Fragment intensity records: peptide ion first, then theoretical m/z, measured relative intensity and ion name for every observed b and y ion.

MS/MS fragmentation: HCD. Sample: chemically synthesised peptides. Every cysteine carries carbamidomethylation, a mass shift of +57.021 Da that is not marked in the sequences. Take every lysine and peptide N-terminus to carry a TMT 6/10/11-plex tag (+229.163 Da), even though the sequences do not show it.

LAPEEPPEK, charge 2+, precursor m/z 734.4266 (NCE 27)
343.254  0.43 = b1+
350.216  0.05 = y4++
376.276  0.15 = y1+
414.291  1.00 = b2+
505.318  0.02 = y2+
527.785  0.05 = y7++
563.303  0.07 = y8++
602.371  0.06 = y3+
640.387  0.11 = b4+
699.424  0.83 = y4+
769.429  0.51 = b5+
828.466  0.10 = y5+
866.482  0.02 = b6+
957.509  0.03 = y6+
1054.562  0.53 = y7+
1092.578  0.05 = b8+
1125.599  0.18 = y8+

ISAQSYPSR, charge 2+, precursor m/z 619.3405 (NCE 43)
175.119  1.00 = y1+
262.151  0.08 = y2+
343.254  0.53 = b1+
359.204  0.47 = y3+
430.286  0.34 = b2+
501.323  0.36 = b3+
522.267  0.13 = y4+
609.299  0.10 = y5+
629.382  0.46 = b4+
716.414  0.46 = b5+
737.358  0.06 = y6+
808.395  0.09 = y7+
879.477  0.10 = b6+
895.427  0.31 = y8+

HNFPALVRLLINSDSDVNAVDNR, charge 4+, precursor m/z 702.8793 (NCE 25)
175.119  0.02 = y1+
241.140  0.02 = b2++
289.162  0.15 = y2+
314.674  0.13 = b3++
344.672  0.06 = y6++
363.200  0.01 = b4++
367.229  0.01 = b1+
394.206  0.04 = y7++
398.719  0.06 = b5++
404.189  0.22 = y3+
455.261  0.04 = b6++
464.289  0.02 = b10+++
481.272  0.04 = b2+
503.257  0.37 = y4+
539.998  0.04 = b12+++
569.009  0.02 = b13+++
574.294  0.32 = y5+
582.846  0.04 = b8++
607.351  0.05 = b14+++
628.340  0.18 = b3+
636.362  0.06 = b15+++
639.388  0.06 = b9++
674.704  0.12 = b16+++
688.337  0.89 = y6+
695.930  0.34 = b10++
707.727  0.02 = b17+++
725.393  0.01 = b4+
727.726  0.02 = y20+++
745.741  0.02 = b18+++
752.472  0.40 = b11++
769.420  0.23 = b19+++
787.406  0.11 = y7+
809.493  0.21 = b12++
853.009  0.07 = b13++
902.433  0.07 = y8+
910.523  0.20 = b14++
950.498  0.01 = y17++
954.039  0.07 = b15++
989.465  0.09 = y9+
1007.040  0.02 = y18++
1011.552  1.00 = b16++
1042.558  0.02 = y19++
1061.086  0.18 = b17++
1091.085  0.09 = y20++
1104.492  0.02 = y10+
1118.108  0.02 = b18++
1153.626  0.02 = b19++
1191.524  0.01 = y11+

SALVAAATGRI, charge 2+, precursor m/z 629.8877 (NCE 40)
132.102  0.05 = y1+
288.203  0.05 = y2+
317.202  0.52 = b1+
345.224  0.10 = y3+
388.239  0.76 = b2+
446.272  0.10 = y4+
501.323  1.00 = b3+
517.309  0.10 = y5+
564.340  0.29 = b10++
588.346  0.19 = y6+
600.392  0.90 = b4+
659.383  0.33 = y7+
671.429  0.95 = b5+
742.466  0.67 = b6+
758.452  0.38 = y8+
813.503  0.29 = b7+
871.536  0.14 = y9+
914.551  0.05 = b8+
942.573  0.19 = y10+
971.572  0.10 = b9+

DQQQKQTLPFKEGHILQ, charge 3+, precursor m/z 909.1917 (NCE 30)
147.076  0.13 = y1+
260.160  0.08 = y2+
345.197  0.33 = b1+
473.256  0.06 = b2+
510.303  0.06 = y4+
543.819  0.19 = b5++
567.325  0.08 = y5+
601.314  0.06 = b3+
607.848  0.35 = b6++
649.377  0.27 = y9++
658.372  0.71 = b7++
696.367  0.04 = y6+
705.919  0.19 = y10++
714.914  1.00 = b8++
729.373  0.08 = b4+
763.441  0.04 = b9++
836.975  0.06 = b10++
999.101  0.04 = y13++
1015.604  0.08 = b11++
1053.625  0.06 = y7+
1063.130  0.04 = y14++
1080.125  0.10 = b12++
1086.631  0.04 = b5+
1108.636  0.06 = b13++
1177.165  0.08 = b14++
1191.189  0.06 = y16++
1200.694  0.04 = y8+
1214.689  0.04 = b6+
1233.707  0.04 = b15++
1297.747  0.37 = y9+
1315.737  0.04 = b7+
1410.831  0.04 = y10+
1428.821  0.08 = b8+
1639.937  0.02 = y12+

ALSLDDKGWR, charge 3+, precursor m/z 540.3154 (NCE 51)
175.119  1.00 = y1+
301.207  0.82 = b1+
361.198  0.09 = y2+
388.242  0.13 = y4++
414.291  0.51 = b2+
418.220  0.13 = y3+
445.756  0.05 = y5++
501.323  0.45 = b3+
603.327  0.09 = y8++
614.407  0.06 = b4+
729.434  0.17 = b5+
775.478  0.07 = y4+
844.461  0.12 = b6+

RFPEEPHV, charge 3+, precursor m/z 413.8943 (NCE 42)
118.086  0.07 = y1+
193.639  0.28 = b1++
255.145  0.30 = y2+
267.173  0.16 = b2++
315.700  0.12 = b3++
352.198  0.09 = y3+
380.221  1.00 = b4++
386.271  0.18 = b1+
444.742  0.57 = b5++
493.269  0.31 = b6++
533.340  0.04 = b2+
630.393  0.02 = b3+
759.435  0.10 = b4+
888.478  0.05 = b5+

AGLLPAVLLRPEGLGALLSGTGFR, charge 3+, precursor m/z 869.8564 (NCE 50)
120.081  0.40 = imm(F)
175.119  0.37 = y1+
301.207  0.32 = b1+
322.187  0.04 = y2+
358.229  0.78 = b2+
379.209  0.08 = y3+
471.313  1.00 = b3+
480.257  0.03 = y4+
537.278  0.07 = y5+
584.397  0.98 = b4+
617.416  0.02 = b10++
624.310  0.08 = y6+
639.346  0.02 = y13++
681.450  0.07 = b5+
730.464  0.02 = b12++
737.394  0.05 = y7+
752.487  0.41 = b6+
758.974  0.01 = b13++
844.027  0.06 = b15++
850.478  0.03 = y8+
851.555  0.15 = b7+
879.546  0.06 = b16++
921.515  0.02 = y9+
964.639  0.05 = b8+
978.537  0.07 = y10+
992.630  0.02 = b18++
1012.586  0.01 = y20++
1091.621  0.02 = y11+
1148.642  0.12 = y12+
1277.685  0.03 = y13+
1374.738  0.16 = y14+
1459.920  0.01 = b12+
1687.047  0.02 = b15+

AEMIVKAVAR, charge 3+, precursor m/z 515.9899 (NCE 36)
175.119  1.00 = y1+
246.156  0.07 = y2+
301.207  0.15 = b1+
345.224  0.04 = y3+
416.262  0.06 = y4+
430.250  0.21 = b2+
436.798  0.09 = y6++
493.340  0.09 = y7++
558.860  0.19 = y8++
561.290  0.22 = b3+
565.854  0.41 = b6++
601.373  0.44 = b7++
623.381  0.15 = y9++
650.907  0.33 = b8++
674.374  0.14 = b4+
686.425  0.36 = b9++
773.443  0.02 = b5+
872.588  0.02 = y6+

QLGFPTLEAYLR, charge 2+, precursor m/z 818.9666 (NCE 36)
175.119  0.51 = y1+
288.203  0.07 = y2+
358.229  1.00 = b1+
451.266  0.03 = y3+
471.313  0.38 = b2+
522.303  0.47 = y4+
528.334  0.50 = b3+
651.346  0.03 = y5+
675.403  0.76 = b4+
764.430  0.07 = y6+
772.456  0.03 = b5+
865.478  0.05 = y7+
873.503  0.18 = b6+
962.531  0.72 = y8+
986.587  0.14 = b7+
1109.599  0.12 = y9+
1115.630  0.20 = b8+
1166.620  0.60 = y10+
1186.667  0.24 = b9+
1279.704  0.64 = y11+
1349.730  0.10 = b10+
1462.814  0.11 = b11+

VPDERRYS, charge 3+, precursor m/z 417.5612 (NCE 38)
106.050  0.07 = y1+
269.113  0.04 = y2+
291.161  0.12 = y4++
329.239  0.72 = b1+
355.683  1.00 = y5++
425.214  0.11 = y3+
461.723  0.08 = y7++
541.318  0.74 = b3+

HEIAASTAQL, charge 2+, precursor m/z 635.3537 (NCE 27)
132.102  0.04 = y1+
260.160  0.63 = y2+
331.198  0.15 = y3+
367.229  0.05 = b1+
376.219  0.43 = b5++
419.735  0.22 = b6++
432.245  0.05 = y4+
470.258  0.21 = b7++
496.272  0.12 = b2+
505.777  0.28 = b8++
519.277  0.05 = y5+
569.806  1.00 = b9++
590.314  0.07 = y6+
609.356  0.26 = b3+
661.352  0.05 = y7+
680.393  0.33 = b4+
751.430  0.49 = b5+
838.462  0.34 = b6+
903.478  0.05 = y9+
939.510  0.32 = b7+
1010.547  0.67 = b8+
1138.605  0.04 = b9+